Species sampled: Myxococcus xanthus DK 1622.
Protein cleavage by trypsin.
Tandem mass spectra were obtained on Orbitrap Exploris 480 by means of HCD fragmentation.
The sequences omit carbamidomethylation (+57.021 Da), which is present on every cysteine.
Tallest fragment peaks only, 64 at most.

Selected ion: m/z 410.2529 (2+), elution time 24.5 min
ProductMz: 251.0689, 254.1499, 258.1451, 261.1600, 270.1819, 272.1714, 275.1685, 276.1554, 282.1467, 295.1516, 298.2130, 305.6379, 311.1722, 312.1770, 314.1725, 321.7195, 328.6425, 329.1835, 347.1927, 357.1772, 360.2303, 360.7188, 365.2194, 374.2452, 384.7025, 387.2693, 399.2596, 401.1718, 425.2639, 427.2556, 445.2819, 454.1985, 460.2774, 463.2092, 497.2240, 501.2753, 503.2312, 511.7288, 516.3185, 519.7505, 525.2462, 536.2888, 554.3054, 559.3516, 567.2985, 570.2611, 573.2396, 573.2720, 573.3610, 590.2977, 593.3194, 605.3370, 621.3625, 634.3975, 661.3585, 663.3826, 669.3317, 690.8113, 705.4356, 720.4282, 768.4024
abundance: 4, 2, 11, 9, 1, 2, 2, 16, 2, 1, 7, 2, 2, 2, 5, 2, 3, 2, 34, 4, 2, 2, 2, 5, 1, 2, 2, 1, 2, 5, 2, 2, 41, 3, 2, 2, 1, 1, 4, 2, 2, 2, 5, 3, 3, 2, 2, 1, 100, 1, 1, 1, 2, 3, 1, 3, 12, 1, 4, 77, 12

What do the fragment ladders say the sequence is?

The uncharged mass of the precursor at m/z 410.2529 (2+) is 818.491 Da.

Reading from the C-terminal end, the y series starts at water plus a proton (19.018):
y2 276.1554: +257.1376 = a gap that may be E + K, or R + T (this step gives no order)
y3 347.1927: +71.0373 = A
y4 460.2774: +113.0847 = L/I
y5 573.3610: +113.0836 = L/I
y6 720.4282: +147.0672 = F
From the final y ion to the whole peptide (MH+): 99.07 = V

Combined: VFLLA{257.1376}. These steps give only the mass of each gap. Any L could be I.

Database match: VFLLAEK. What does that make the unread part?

EK weighs 257.138, for the gap of 257.1376.
Total: 818.490 Da calculated, 818.491 Da from the precursor.

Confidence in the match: 0.99
Peak annotations: 276.1554 y2; 347.1927 y3; 460.2774 y4; 573.3610 y5; 720.4282 y6; 360.7188 y6^2; 360.2303 b3; 258.1451 y2-18; 329.1835 y3-18; 261.1600 internal-FL; 298.2130 internal-LLA; 314.1725 internal-LAE; 374.2452 internal-FLL; 427.2556 internal-LLAE; 445.2819 internal-FLLA
Likely co-fragmented peptide: TVLFVDEIHR, charge 3, m/z 410.23; its peaks: 312.1770 y2; 425.2639 y3; 554.3054 y4; 669.3317 y5; 768.4024 y6